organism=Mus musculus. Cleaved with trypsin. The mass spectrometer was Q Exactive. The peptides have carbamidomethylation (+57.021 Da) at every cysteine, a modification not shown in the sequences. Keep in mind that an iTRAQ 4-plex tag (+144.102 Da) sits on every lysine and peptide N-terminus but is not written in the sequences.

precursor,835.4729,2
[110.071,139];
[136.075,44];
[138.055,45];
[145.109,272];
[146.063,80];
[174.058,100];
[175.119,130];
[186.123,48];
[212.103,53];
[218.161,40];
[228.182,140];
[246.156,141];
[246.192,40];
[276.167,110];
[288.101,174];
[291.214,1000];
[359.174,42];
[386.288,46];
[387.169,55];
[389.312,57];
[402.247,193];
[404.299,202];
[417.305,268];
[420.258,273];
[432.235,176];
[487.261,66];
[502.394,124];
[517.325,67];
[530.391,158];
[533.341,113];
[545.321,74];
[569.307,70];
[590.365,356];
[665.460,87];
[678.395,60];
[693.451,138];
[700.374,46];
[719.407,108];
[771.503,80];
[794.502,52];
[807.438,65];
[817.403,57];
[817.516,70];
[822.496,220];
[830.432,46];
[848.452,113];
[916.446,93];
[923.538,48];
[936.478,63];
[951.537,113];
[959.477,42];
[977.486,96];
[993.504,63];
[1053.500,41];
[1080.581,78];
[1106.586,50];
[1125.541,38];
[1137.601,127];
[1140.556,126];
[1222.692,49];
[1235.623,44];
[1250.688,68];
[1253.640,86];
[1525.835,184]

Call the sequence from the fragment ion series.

With m/z 835.4729 and charge 2+, the precursor has a neutral mass of 1668.931 Da.

The y series is read from the C-terminus and starts from water plus a proton (19.018):
y1 291.214: +272.196 = K(+144.10)
y2 420.258: +129.044 = E
y3 533.341: +113.083 = L/I
y4 590.365: +57.024 = G
y5 719.407: +129.042 = E
y6 848.452: +129.045 = E
y7 977.486: +129.034 = E
y8 1140.556: +163.070 = Y
y9 1253.640: +113.084 = L/I
Delta (MH+ - last y): 416.30 = K(+144.10) with the terminal +144.10

b ladder as read from the N-terminus, with a proton (1.007) as the base:
b1 417.305: +416.298 = K(+144.10) with the terminal +144.10
b2 530.391: +113.086 = L/I
b3 693.451: +163.060 = Y
b4 822.496: +129.045 = E
b5 951.537: +129.041 = E
b6 1080.581: +129.044 = E
b7 1137.601: +57.020 = G
b8 1250.688: +113.087 = L/I
Mass difference, last b ion to MH+ minus H2O: 401.24 = a gap consistent with E + K(+144.10)

Matched to KIYEEEGLEK, 1668.930 Da calc. The ladders do not distinguish L from I.

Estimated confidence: near certain, 99%
Marked peaks: imm. Y (136.075) | tag ion (145.109) | y1 (291.214) | a1 (389.312) | y2-H2O (402.247) | b1 (417.305) | y2 (420.258) | a2 (502.394) | b2 (530.391) | y3 (533.341) | b7++ (569.307) | y4 (590.365) | a3 (665.460) | b3 (693.451) | y5 (719.407) | a4 (794.502) | b4 (822.496) | y6-H2O (830.432) | y6 (848.452) | a5 (923.538) | b5 (951.537) | y7-H2O (959.477) | y7 (977.486) | b6 (1080.581) | b7 (1137.601) | y8 (1140.556) | a8 (1222.692) | y9-H2O (1235.623) | b8 (1250.688) | y9 (1253.640)